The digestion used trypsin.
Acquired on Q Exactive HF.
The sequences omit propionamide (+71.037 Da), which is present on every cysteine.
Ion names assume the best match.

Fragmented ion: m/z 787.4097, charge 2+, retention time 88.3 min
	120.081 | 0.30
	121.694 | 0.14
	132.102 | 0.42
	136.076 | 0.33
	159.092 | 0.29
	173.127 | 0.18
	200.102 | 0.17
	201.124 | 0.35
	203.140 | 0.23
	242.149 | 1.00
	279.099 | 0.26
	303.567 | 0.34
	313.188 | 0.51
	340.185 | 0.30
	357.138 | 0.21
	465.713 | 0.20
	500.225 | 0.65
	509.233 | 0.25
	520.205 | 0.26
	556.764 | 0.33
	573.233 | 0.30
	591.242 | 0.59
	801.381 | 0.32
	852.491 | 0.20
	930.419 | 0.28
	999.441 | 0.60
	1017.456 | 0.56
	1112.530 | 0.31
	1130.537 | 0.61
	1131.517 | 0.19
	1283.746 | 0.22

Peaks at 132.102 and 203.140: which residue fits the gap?
Difference 71.038, in line with alanine (A) (residue mass 71.037).

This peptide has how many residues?
Number of residues: 15.

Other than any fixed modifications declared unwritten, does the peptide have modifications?
No reportable modification.

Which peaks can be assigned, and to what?
ion	m/z
y1	132.10
Imm-Y	136.08
int. SI-CO	173.13
int. QA	200.10
int. SI	201.12
y2	203.14
int. LQ	242.15
int. DY	279.10
y3-H2O	313.19
int. PLE	340.19
b4	357.14
b5	520.21
b6-H2O	573.23
b6	591.24
b8	801.38
b9	930.42
b10-H2O	999.44
b10	1017.46
b11-H2O	1112.53
b11	1130.54

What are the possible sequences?
SPGDYAPLESILQAL 0.99